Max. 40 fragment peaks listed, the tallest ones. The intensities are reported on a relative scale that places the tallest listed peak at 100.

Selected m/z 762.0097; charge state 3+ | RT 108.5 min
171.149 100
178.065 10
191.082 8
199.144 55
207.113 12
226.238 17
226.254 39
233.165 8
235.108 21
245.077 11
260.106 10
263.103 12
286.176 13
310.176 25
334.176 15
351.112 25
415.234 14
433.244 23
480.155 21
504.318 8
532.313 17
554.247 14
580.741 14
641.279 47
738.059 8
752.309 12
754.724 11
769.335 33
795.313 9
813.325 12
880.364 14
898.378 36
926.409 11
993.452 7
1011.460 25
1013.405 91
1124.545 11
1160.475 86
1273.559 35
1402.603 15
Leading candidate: VVSFVC[+57.0215]W[+3.9949]ELFDEQSDEYK (90%)
Modifications: carbamidomethylation on C6 and oxidation to kynurenine on W7
Monoisotopic mass: 2283.0042 Da
Error: +1.4 ppm
Intensity explained: 86%
Cleavages seen: 13 of 17
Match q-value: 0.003
Observed mass: 2283.007 Da
Residues the ladder does not order: C6-W7, D15-E16, Y17-K18
Fragment ions: 310.176 is y2 | 554.247 is y4 | 641.279 is y5 | 769.335 is y6 | 898.378 is y7 | 1013.405 is y8 | 1160.475 is y9 | 580.741 is y9++ | 1273.559 is y10 | 1402.603 is y11 | 199.144 is b2 | 286.176 is b3 | 433.244 is b4 | 532.313 is b5 | 1011.460 is b8 | 1124.545 is b9 | 752.309 is y6-NH3 | 880.364 is y7-H2O | 415.234 is b4-H2O | 993.452 is b8-H2O | 171.149 is a2 | 504.318 is a5 | 207.113 is int SF-CO | 235.108 is int SF | 245.077 is int DE | 260.106 is int VC[+57.0215] | 263.103 is int FD | 334.176 is int VSF | 351.112 is int C[+57.0215]W[+3.9949] | 480.155 is int C[+57.0215]W[+3.9949]E

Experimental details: The sample is from Arabidopsis thaliana. The sample: strain: Col-0; genotype: wild type; material: shoot; treatment: abscisic acid (ABA); dose: 50 µM; time: 90 min; extract: phosphopeptide enrichment (HAMMOC). Protein digestion was performed with trypsin. The instrument was Q Exactive, and the fragmentation method was HCD.